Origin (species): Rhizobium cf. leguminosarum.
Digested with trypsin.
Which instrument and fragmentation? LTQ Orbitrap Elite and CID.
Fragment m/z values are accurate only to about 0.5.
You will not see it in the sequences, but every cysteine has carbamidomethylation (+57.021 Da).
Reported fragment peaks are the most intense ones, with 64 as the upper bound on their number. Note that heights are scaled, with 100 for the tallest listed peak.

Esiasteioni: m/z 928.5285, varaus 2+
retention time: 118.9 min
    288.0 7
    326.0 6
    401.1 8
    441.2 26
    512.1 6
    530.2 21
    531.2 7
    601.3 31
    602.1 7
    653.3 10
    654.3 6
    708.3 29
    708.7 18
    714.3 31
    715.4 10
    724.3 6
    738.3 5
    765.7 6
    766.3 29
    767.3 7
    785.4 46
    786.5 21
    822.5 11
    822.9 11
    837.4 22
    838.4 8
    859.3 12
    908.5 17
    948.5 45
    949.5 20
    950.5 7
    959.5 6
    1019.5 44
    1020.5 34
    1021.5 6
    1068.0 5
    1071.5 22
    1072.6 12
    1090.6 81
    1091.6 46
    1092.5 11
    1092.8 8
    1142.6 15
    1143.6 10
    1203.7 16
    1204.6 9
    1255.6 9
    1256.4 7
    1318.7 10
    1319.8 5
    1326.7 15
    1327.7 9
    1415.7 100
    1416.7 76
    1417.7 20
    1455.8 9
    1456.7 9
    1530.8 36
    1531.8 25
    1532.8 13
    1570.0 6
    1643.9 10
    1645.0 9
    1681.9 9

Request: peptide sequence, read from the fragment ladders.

The precursor has m/z 928.5285 and charge 2+, which gives a neutral mass of 1855.042 Da.

y series, read from the C-terminus, beginning at water plus a proton (19.018):
y? 401.1: +382.1 = a stretch of undetermined residues
y? 530.2: +129.1 = E
y? 601.3: +71.1 = A
y? 714.3: +113.0 = L/I
y? 785.4: +71.1 = A
y? 948.5: +163.1 = Y
y? 1019.5: +71.0 = A
y? 1090.6: +71.1 = A
y? 1203.7: +113.1 = L/I
y? 1318.7: +115.0 = D
y? 1415.7: +97.0 = P
y? 1530.8: +115.1 = D
y? 1643.9: +113.1 = L/I
Subtracting the last y ion from MH+: 212.1 = maybe D + P, or L/I + V; order not shown

b ladder, read from the N-terminal end, beginning with a proton (1.007):
b? 441.2: +440.2 = a stretch of undetermined residues
b? 653.3: +212.1 = maybe D + P, or L/I + V; order not shown
b? 766.3: +113.0 = L/I
b? 837.4: +71.1 = A
b? 908.5: +71.1 = A
b? 1071.5: +163.0 = Y
b? 1142.6: +71.1 = A
b? 1255.6: +113.0 = L/I
b? 1326.7: +71.1 = A
b? 1455.8: +129.1 = E
b? 1681.9: +226.1 = maybe E + P, or L/I + L/I; order not shown
Mass difference, last b ion to MH+ minus H2O: 156.1 = R

Putting the steps together: [212.1]LDPDLAAYALAE[226.1]R. This is not a full sequence. Read L as L or I.

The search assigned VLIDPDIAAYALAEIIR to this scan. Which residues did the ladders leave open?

212.1: VL, 212.152 by calculation
226.1: II, 226.168 by calculation
The peptide's calculated mass is 1855.046 Da.

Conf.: confident, 99%
Annotated peaks:
m/z 401.1: y3 +IIR
m/z 530.2: y4 +E
m/z 601.3: y5 +A
m/z 714.3: y6 +L
m/z 785.4: y7 +A
m/z 948.5: y8 +Y
m/z 1019.5: y9 +A
m/z 1090.6: y10 +A
m/z 1203.7: y11 +I
m/z 1318.7: y12 +D
m/z 1415.7: y13 +P
m/z 708.3: y13^2+
m/z 1530.8: y14 +D
m/z 1643.9: y15 +I
m/z 822.9: y15^2+
m/z 441.2: b4
m/z 653.3: b6 +PD
m/z 766.3: b7 +I
m/z 837.4: b8 +A
m/z 908.5: b9 +A
m/z 1071.5: b10 +Y
m/z 1142.6: b11 +A
m/z 1255.6: b12 +L
m/z 1326.7: b13 +A
m/z 1455.8: b14 +E
m/z 1681.9: b16 +II
m/z 738.3: a7
m/z 531.2: y4 iso1
m/z 715.4: y6 iso1
m/z 767.3: b7 iso1
m/z 786.5: y7 iso1
m/z 838.4: b8 iso1
m/z 949.5: y8 iso1
m/z 1020.5: y9 iso1
m/z 1091.6: y10 iso1
m/z 1143.6: b11 iso1
m/z 1204.6: y11 iso1
m/z 1256.4: b12 iso1
m/z 1319.8: y12 iso1
m/z 1327.7: b13 iso1
m/z 1416.7: y13 iso1
m/z 1456.7: b14 iso1
m/z 1531.8: y14 iso1
m/z 1645.0: y15 iso1